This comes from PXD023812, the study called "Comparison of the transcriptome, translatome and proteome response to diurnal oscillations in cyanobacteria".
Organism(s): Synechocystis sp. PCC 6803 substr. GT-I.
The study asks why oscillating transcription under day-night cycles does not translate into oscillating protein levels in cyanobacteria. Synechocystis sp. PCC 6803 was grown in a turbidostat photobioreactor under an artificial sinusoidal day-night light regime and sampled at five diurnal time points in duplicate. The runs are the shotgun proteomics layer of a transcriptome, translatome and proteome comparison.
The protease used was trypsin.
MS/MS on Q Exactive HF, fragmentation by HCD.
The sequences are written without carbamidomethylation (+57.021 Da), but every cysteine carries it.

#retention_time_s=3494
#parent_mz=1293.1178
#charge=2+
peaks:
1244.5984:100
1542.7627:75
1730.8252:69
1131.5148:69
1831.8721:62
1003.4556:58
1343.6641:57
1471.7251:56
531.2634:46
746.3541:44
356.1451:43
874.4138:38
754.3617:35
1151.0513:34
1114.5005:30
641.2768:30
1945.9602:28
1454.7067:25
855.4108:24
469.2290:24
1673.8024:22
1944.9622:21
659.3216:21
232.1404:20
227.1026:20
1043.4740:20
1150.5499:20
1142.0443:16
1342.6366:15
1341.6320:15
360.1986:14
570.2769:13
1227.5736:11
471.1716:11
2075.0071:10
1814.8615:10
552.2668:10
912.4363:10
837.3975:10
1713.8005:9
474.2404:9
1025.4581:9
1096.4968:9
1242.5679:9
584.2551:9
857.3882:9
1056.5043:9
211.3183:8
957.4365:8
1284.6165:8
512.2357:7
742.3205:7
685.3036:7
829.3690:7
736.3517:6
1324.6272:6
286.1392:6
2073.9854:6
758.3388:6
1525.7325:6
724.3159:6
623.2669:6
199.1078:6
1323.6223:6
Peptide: GLDPEELTGMAQVLQEQSQGNQGR
Est. probability: 99%
Elemental formula: C105H173N33O41S
Theoretical neutral mass: 2584.2187 Da
Intensity explained: 92%
Cleavages seen: 19 of 23
Protein match: Anthranilate phosphoribosyltransferase (trpD, P73617)
Order not fixed by the main ion series: G1-D3, P4-E5, G23-R24
Fragment matches: int(PE-CO) at 199.1078; int(PE) at 227.1026; y2 at 232.1404; b3 at 286.1392; int(PEE) at 356.1451; y3 at 360.1986; int(PEEL) at 469.2290; int(DPEE) at 471.1716; y4 at 474.2404; b5 at 512.2357; y5 at 531.2634; int(PEELT) at 570.2769; b6-H2O at 623.2669; b6 at 641.2768; y6 at 659.3216; y7 at 746.3541; b7 at 754.3617; y15++ at 837.3975; b8 at 855.4108; y8-NH3 at 857.3882; y8 at 874.4138; b9 at 912.4363; y9 at 1003.4556; b10-H2O at 1025.4581; b10 at 1043.4740; b11-H2O at 1096.4968; b11 at 1114.5005; y10 at 1131.5148; y21-NH3++ at 1142.0443; y21++ at 1150.5499; y21++ iso1 at 1151.0513; y11-NH3 at 1227.5736; b12 at 1242.5679; y11 at 1244.5984; b13-H2O at 1323.6223; b13-H2O iso1 at 1324.6272; b13 at 1341.6320; b13 iso1 at 1342.6366; y12 at 1343.6641; b14 at 1454.7067; y13 at 1471.7251; y14-NH3 at 1525.7325; y14 at 1542.7627; y15 at 1673.8024; y16-NH3 at 1713.8005; y16 at 1730.8252; y17 at 1831.8721; y18 at 1944.9622; y18 iso1 at 1945.9602; y19 at 2073.9854